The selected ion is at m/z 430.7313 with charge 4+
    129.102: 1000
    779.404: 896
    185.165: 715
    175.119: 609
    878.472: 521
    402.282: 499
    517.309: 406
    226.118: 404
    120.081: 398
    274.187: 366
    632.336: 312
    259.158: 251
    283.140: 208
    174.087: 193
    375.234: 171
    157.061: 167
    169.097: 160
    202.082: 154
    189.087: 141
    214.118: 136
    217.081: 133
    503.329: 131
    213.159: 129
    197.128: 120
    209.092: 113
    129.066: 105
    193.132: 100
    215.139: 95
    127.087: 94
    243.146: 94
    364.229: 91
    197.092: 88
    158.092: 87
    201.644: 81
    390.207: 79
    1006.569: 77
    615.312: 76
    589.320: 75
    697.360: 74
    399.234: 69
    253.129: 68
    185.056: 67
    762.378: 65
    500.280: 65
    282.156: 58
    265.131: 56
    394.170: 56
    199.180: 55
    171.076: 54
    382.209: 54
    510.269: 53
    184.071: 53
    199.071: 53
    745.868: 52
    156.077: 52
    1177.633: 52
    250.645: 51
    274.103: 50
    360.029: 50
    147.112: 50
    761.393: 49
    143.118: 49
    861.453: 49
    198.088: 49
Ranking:
1) IVNSEGNKVFDDKVR	99%
Chemical formula: C74H122N22O25; Error: +0.5 ppm; Share of listed intensity explained: 66%; Order taken from the database: I1-V2, S4-E5, G6-N7
Peak assignments: y1 = 175.119, y2 = 274.187, y3 = 402.282, y3²⁺ = 201.644, y4 = 517.309, y4²⁺ = 259.158, y5 = 632.336, y6 = 779.404, y6²⁺ = 390.207, y7 = 878.472, y8 = 1006.569, y10 = 1177.633, y10²⁺ = 589.320, y12²⁺ = 697.360, b2 = 213.159, y1-NH3 = 158.092, y3-NH3²⁺ = 193.132, y4-NH3 = 500.280, y4-NH3²⁺ = 250.645, y5-NH3 = 615.312, y6-H2O = 761.393, y6-NH3 = 762.378, y7-NH3 = 861.453, y13-NH3²⁺ = 745.868, a2 = 185.165, internal NS-CO = 174.087, internal NS-H2O = 184.071, internal SE-CO = 189.087, internal SE-H2O = 199.071, internal NS = 202.082, internal VN = 214.118, internal SE = 217.081, internal NK = 243.146, internal SEG = 274.103, internal GNKV = 399.234, imm F = 120.081

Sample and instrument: The digest was prepared with trypsin. Precursors were fragmented using HCD.